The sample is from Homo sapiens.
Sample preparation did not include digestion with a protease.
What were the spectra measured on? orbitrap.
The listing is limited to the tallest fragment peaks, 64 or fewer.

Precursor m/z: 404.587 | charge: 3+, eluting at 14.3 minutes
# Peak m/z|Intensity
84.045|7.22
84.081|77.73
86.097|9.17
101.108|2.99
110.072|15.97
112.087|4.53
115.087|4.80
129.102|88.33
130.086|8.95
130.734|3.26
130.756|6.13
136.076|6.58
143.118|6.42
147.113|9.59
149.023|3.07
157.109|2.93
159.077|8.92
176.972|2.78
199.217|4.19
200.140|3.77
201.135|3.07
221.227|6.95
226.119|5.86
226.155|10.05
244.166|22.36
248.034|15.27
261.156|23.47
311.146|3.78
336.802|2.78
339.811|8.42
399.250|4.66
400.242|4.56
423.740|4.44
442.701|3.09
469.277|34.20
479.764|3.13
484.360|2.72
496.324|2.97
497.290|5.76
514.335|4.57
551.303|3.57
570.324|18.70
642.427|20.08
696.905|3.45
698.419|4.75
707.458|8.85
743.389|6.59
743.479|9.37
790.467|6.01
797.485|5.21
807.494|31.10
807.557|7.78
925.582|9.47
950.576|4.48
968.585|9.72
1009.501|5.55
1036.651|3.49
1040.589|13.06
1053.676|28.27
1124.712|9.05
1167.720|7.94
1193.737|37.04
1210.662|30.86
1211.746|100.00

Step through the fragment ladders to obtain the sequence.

The precursor at m/z 404.587 with charge 3+ has a neutral mass of 1210.739 Da.

y-ion series, C-terminus onward, starting at 19.018 (water plus a proton):
y1 147.113: +128.095 = K
y2 244.166: +97.053 = P
y4 469.277: +225.111 = maybe P + Q; order not shown
y5 570.324: +101.047 = T
y6 698.419: +128.095 = K
y7 797.485: +99.066 = V
y8 925.582: +128.097 = K
y9 1053.676: +128.094 = K
y10 1124.712: +71.036 = A
From the last y ion to the whole peptide (MH+): 87.03 = S

The b ions, taken from the N-terminus, build up from a proton (1.007):
b2 159.077: +158.070 = maybe A + S, or G + T; order not shown
b(n) 514.335: +355.258 = an unread stretch
b(n) 642.427: +128.092 = K
b(n) 743.479: +101.052 = T
b(n) 968.585: +225.106 = maybe P + Q; order not shown
Last b -> MH+ - H2O (whole peptide): 225.15 = maybe K + P; order not shown

The steps fix SAKKVKT[225.106 Da]PK, where a mass stands for residues that they leave open.

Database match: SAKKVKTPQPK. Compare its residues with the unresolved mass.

225.106 = PQ (calculated 225.111)
Peptide mass: 1210.740 Da (calculated).

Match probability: 0.99
Interpreted peaks:
1211.75: precursor
129.10: y1-H2O
84.08: Imm-K-NH3
469.28: y4
1053.68: y9
244.17: y2
642.43: b6
570.32: y5
226.16: y2-H2O
968.59: b9
147.11: y1
925.58: y8
743.48: b7
1124.71: y10
130.09: y1-NH3
159.08: b2
84.05: Imm-Q-NH3
797.49: y7
698.42: y6
399.25: y7^2
514.34: b5
950.58: b9-H2O
1036.65: y9-NH3
101.11: Imm-K
496.32: b5-H2O
484.36: KKVK internal